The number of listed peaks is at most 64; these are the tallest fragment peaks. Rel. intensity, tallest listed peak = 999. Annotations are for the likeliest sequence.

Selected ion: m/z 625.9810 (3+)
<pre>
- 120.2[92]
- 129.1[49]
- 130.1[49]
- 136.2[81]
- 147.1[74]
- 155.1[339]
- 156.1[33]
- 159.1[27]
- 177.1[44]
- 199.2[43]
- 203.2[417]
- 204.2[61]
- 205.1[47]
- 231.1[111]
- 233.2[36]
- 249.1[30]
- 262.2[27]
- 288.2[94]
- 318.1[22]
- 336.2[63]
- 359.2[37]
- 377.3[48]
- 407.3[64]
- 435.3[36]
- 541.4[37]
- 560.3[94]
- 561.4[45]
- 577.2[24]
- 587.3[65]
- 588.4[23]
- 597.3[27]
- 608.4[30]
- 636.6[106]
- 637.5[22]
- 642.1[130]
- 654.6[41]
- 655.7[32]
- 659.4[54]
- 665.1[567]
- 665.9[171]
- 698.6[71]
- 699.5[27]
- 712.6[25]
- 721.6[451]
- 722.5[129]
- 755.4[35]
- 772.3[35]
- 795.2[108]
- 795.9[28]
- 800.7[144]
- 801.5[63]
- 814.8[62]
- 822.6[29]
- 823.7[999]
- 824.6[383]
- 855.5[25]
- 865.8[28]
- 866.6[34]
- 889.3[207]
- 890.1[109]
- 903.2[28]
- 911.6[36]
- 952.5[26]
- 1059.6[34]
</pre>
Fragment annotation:
- y1 +K, 147.1
- y2 +D, 262.2
- y3 +S(+27.99), 377.3
- y7, 755.4
- y8 +R, 911.6
- y13(2+), 665.1
- y14(2+) +I, 721.6
- y15(2+) +F, 795.2
- y16(2+) +G, 823.7
- y17(2+) +M, 889.3
- b2 +VM, 231.1
- b3 +G, 288.2
- b4 +F, 435.3
- y1-H2O, 129.1
- y3-H2O, 359.2
- a2, 203.2
- y12(2+) or b13-H2O(2+), 636.6
- imm. F, 120.2
Shortlist:
#1 VMGFIGGTSDRPAPIS(+27.99)DK [90%]
Formula: C81H130N22O27S; Precursor mass error: +0.8 ppm; Share of listed intensity explained: 54%; Backbone bonds with an ion: 10 of 17; Observed mass: 1874.921 Da; Order not shown by the fragments: G6-D10, P12-I15

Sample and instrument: The protease used was trypsin. Fragmentation: HCD; instrument: Orbitrap Fusion. Fragment tolerance: 0.5 m/z.